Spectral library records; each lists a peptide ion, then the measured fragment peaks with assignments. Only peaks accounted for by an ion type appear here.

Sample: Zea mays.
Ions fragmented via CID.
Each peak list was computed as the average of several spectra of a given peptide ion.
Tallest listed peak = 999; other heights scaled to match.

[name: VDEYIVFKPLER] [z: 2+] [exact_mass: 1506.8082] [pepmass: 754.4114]
344.1384, 323 b3; 406.1873, 67 internal EYI; 408.1327, 115 internal DEY; 479.2050, 169 a4;
501.3020, 110 y8²⁺; 507.1997, 460 b4; 514.2899, 505 y4; 521.2161, 128 internal DEYI;
582.8327, 146 y9²⁺; 592.2898, 149 a5; 620.2830, 418 b5; 642.3831, 389 y5;
647.3543, 281 y10²⁺; 704.8682, 177 y11²⁺; 719.3502, 186 b6; 745.3936, 85 p-H2O²⁺;
789.4503, 891 y6; 866.4167, 64 b7; 871.4952, 50 y7-NH3; 888.5171, 999 y7;
1001.6001, 349 y8; 1164.6571, 88 y9
END
Chance of being right: 99%

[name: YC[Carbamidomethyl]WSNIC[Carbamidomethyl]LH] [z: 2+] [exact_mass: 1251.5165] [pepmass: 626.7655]
296.0986, 157 a2; 324.0957, 335 b2; 429.1884, 192 y3; 465.2066, 39 y7²⁺;
510.1758, 67 b3; 536.2210, 54 y8-H2O²⁺; 542.2697, 208 y4; 545.2261, 173 y8²⁺;
548.1864, 25 internal C[Carbamidomethyl]WSN; 656.3101, 256 y5; 725.3370, 81 y6-H2O; 743.3404, 839 y6;
824.3417, 35 b6; 911.4124, 83 y7-H2O; 912.3899, 57 y7-NH3; 929.4192, 999 y7;
1089.4497, 150 y8
END
Chance of being right: 99%

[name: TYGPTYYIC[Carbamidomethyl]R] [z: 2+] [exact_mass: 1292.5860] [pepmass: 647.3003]
237.1195, 239 a2; 265.1122, 63 b2; 322.1341, 85 b3; 335.1450, 94 y2;
401.1736, 93 b4-H2O; 448.2245, 172 y3; 486.7242, 259 y7²⁺; 502.2234, 30 b5-H2O;
506.2342, 65 y8-H2O²⁺; 515.2354, 134 y8²⁺; 520.2314, 65 b5; 596.7657, 41 y9²⁺;
611.2844, 477 y4; 638.2779, 49 p-H2O²⁺; 638.3068, 32 internal PTYYI; 774.3463, 450 y5;
875.3946, 451 y6; 954.4351, 30 y7-H2O; 955.4357, 32 y7-H2O+i; 972.4453, 331 y7;
1011.4604, 56 y8-H2O; 1029.4664, 999 y8
END
Chance of being right: 99%

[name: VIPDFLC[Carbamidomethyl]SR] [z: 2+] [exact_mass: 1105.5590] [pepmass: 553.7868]
213.0829, 34 internal PD; 213.1558, 12 b2; 262.1453, 14 y2; 360.1490, 64 internal PDF;
405.1480, 22 y3-NH3; 422.1743, 110 y3; 438.6979, 22 y7-H2O²⁺; 447.7031, 448 y7²⁺;
504.2456, 12 y8²⁺; 518.2310, 11 y4-NH3; 535.2572, 164 y4; 633.2590, 14 internal PDFLC[Carbamidomethyl];
665.2974, 14 y5-NH3; 682.3234, 448 y5; 779.3373, 18 y6-H2O; 780.3274, 19 y6-NH3;
797.3488, 524 y6; 876.3888, 12 y7-H2O; 877.3771, 38 y7-NH3; 894.4012, 999 y7
END
Chance of being right: 99%